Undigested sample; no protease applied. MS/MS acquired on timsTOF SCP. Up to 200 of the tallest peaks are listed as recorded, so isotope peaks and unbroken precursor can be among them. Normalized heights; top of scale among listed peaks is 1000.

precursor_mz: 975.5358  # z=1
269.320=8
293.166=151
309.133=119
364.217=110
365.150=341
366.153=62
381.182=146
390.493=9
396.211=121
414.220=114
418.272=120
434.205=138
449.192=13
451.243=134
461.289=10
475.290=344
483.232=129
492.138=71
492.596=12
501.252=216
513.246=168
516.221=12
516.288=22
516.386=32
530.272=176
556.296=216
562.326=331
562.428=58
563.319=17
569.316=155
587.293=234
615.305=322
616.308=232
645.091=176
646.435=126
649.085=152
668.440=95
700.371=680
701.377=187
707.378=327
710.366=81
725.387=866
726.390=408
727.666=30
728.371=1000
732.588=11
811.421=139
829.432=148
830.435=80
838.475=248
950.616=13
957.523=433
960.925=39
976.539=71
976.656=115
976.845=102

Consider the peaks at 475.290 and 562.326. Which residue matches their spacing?
The distance between the peaks is 87.036, which fits the residue mass of serine (S), 87.032.

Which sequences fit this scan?
HIYSGGITK
Posterior probability: 98%

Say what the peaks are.
365.150 internal YSGG; 366.153 internal YSGG isotope; 414.220 b3+; 418.272 y4+; 475.290 y5+; 483.232 b4-H2O+; 501.252 b4+; 562.326 y6+; 587.293 a6+; 615.305 b6+; 616.308 b6+ isotope; 707.378 y7-H2O+; 710.366 b7-H2O+; 725.387 y7+; 726.390 y7+ isotope; 728.371 b7+; 811.421 b8-H2O+; 829.432 b8+; 830.435 b8+ isotope; 838.475 y8+; 957.523 p-H2O+